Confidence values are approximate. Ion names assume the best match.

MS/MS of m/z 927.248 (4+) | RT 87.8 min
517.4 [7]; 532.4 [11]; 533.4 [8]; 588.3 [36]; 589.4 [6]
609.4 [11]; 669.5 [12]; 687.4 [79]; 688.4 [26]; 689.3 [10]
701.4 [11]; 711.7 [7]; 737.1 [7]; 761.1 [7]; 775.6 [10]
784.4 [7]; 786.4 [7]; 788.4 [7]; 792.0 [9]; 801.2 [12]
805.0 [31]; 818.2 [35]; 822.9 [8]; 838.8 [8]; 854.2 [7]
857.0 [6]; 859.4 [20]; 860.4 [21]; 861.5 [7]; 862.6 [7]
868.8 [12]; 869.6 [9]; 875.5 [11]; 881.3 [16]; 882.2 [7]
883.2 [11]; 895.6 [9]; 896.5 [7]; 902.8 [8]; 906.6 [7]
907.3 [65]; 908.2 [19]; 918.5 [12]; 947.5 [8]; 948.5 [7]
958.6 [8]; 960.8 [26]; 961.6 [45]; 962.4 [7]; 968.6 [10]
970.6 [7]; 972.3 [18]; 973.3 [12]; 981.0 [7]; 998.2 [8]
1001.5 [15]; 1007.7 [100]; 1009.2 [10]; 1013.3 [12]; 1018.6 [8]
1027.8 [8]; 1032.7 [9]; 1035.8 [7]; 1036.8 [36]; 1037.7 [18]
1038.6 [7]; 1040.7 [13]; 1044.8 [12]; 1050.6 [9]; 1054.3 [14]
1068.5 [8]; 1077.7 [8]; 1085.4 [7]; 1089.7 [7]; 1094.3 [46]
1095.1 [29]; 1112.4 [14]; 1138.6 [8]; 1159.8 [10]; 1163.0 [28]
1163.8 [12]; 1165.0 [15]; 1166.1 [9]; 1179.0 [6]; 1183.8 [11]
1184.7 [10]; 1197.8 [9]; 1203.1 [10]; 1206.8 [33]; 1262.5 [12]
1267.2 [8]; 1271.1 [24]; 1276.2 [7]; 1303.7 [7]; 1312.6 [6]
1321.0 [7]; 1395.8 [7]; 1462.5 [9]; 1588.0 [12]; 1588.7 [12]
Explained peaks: 532.4 (y2 +K[TMT6plex]R); 918.5 (y6); 857.0 (y13(2+)); 907.3 (y14(2+) +T); 972.3 (y15(2+) +E); 1036.8 (y16(2+) +E); 1094.3 (y17(2+) +D); 1163.0 (y18(2+) +H); 775.6 (y18(3+)); 588.3 (b4); 687.4 (b5 +V); 784.4 (b6 +P); 881.3 (b7 +P); 818.2 (b13(2+)); 1054.3 (b17(2+)); 1588.0 (b27(2+)); 701.4 (y4-17); 788.4 (y5-17); 1138.6 (a9); 589.4 (b4 iso1); 688.4 (b5 iso1); 882.2 (b7 iso1)
Best hit: [TMT6plex]-SEAAVPPWVESHDEETIQQQILALSADK[TMT6plex]R
Match confidence: 99%
Competing matches: -
Backbone bonds with an ion: 13 of 28
Protein match: Synapse-associated protein 1 (Syap1, Q9D5V6)
Location: 134-162
Species: Mus musculus
Measured neutral mass: 3704.963 Da

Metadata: Species: Mus musculus. Cleavage enzyme: trypsin. Note that the data were acquired on LTQ Orbitrap Velos with CID fragmentation. Fragments were measured at unit resolution, so match them within 0.5 m/z.